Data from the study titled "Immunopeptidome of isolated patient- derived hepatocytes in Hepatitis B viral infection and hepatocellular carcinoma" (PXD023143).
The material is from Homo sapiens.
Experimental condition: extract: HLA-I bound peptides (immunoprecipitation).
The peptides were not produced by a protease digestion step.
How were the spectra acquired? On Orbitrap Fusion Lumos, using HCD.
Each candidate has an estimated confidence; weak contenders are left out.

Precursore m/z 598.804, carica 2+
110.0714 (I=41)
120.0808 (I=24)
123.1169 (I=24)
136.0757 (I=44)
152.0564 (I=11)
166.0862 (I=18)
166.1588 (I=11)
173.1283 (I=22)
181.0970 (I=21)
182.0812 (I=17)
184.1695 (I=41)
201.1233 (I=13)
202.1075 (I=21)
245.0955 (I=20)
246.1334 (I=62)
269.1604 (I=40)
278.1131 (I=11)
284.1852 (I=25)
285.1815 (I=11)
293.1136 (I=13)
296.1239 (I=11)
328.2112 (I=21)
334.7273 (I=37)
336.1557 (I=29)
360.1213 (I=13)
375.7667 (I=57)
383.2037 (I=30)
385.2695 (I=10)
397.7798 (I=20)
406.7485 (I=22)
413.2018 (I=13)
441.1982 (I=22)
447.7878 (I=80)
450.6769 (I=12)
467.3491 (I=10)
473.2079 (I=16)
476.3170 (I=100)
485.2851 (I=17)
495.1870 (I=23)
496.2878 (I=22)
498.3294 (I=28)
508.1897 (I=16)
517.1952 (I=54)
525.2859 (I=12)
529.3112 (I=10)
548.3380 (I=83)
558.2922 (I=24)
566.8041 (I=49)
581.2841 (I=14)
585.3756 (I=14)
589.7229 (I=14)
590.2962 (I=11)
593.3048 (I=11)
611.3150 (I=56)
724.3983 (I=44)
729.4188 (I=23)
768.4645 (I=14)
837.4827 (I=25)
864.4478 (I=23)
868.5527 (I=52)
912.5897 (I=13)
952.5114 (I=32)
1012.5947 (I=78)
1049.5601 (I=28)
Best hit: M(+15.99)PDLLDINHL (0.99)
PTMs: oxidation on M1; Calculated mass: 1195.5907 Da; Cleavages seen: 8 of 9; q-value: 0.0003; Source protein: Ubiquitin carboxyl-terminal hydrolase 13 (USP13, Q92995); Location: 605-614
Annotation:
* 611.3150 = y5
* 566.8041 = p-CH4SO²⁺
* 724.3983 = y6
* 110.0714 = imm. H
* 269.1604 = y2
* 952.5114 = y8
* 383.2037 = y3
* 1049.5601 = y9
* 837.4827 = y7
* 864.4478 = b8-CH4SO
* 496.2878 = y4
* 181.0970 = b2-CH4SO
* 245.0955 = b2
* 473.2079 = b4
* 360.1213 = b3
* 525.2859 = y9²⁺
* 296.1239 = b3-CH4SO
* 593.3048 = y5-H2O